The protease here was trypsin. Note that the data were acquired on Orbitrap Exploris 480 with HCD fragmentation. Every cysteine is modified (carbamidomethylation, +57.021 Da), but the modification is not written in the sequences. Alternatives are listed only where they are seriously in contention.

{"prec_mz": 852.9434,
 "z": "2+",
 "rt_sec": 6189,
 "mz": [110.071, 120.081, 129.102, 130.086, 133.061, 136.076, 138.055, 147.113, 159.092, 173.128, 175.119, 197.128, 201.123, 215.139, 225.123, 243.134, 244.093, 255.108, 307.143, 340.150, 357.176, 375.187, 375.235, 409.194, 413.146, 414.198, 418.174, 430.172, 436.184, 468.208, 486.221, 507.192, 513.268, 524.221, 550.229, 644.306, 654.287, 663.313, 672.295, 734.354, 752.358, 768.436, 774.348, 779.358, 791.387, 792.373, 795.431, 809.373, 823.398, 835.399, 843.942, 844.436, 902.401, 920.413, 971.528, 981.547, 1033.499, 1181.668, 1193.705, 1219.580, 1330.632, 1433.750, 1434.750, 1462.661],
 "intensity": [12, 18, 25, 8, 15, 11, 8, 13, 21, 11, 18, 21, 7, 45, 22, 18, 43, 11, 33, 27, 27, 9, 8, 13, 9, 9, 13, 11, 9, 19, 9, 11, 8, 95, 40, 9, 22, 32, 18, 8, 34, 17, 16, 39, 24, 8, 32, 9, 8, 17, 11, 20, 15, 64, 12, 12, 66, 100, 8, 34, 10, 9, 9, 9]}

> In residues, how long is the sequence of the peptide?
It has 14 residues.

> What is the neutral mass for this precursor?
Multiplying (m/z − 1.00728) by 2 gives a neutral mass of 1703.872 Da.

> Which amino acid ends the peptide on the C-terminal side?
The residue is arginine (R).

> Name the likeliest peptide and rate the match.
DRHDPLPLWAELSR
Confidence in the match: 99%

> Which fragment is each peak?
175.119 → y1 +R
375.235 → y3 +LS
971.528 → y8
1181.668 → y10 +PL
1433.750 → y12 +HD
795.431 → y13^2+ +R
409.194 → b3 +DRH
524.221 → b4 +D
734.354 → b6 +PL
255.108 → b2-NH3
507.192 → b4-NH3
843.942 → parent-H2O^2+
844.436 → parent-NH3^2+
110.071 → Imm-H
159.092 → Imm-W
1434.750 → y12 isotope